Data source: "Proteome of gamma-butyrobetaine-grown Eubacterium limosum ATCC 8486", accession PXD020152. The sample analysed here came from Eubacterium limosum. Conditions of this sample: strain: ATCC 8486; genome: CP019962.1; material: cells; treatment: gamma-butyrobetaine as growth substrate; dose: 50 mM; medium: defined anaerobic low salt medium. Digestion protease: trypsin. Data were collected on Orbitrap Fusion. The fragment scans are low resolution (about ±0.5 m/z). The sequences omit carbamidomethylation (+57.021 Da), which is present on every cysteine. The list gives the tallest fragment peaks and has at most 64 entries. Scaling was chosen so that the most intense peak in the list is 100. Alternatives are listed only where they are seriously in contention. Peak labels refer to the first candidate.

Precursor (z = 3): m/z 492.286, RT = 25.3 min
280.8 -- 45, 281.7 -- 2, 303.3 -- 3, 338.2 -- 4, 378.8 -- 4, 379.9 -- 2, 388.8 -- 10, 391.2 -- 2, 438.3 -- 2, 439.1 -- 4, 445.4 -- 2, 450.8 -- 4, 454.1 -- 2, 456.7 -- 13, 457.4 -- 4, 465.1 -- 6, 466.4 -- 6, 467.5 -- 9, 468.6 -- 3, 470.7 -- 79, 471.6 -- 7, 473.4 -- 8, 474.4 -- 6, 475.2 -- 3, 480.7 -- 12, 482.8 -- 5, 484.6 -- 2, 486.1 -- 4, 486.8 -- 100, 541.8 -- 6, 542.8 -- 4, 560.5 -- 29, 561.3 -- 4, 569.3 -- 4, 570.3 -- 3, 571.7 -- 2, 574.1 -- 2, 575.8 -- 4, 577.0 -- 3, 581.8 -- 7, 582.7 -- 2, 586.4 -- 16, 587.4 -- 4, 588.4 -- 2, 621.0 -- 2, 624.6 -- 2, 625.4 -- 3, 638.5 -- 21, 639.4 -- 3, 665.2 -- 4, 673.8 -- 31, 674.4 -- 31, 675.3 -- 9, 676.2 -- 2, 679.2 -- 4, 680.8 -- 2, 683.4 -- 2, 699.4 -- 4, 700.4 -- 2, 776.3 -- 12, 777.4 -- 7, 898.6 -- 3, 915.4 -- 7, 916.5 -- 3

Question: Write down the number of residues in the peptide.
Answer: Length: 13 residues.

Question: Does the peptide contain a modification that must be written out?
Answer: No modification to report.

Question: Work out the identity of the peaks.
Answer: 303.3 -> y2; 560.5 -> y5; 280.8 -> y5 2+; 776.3 -> y7; 388.8 -> y7 2+; 638.5 -> y11 2+; 673.8 -> y12 2+; 586.4 -> b5; 699.4 -> b6; 915.4 -> b8; 587.4 -> b5 M+1; 777.4 -> y7 M+1; 916.5 -> b8 M+1

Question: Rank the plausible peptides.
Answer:
1. KALCLITDSGLKR (0.99)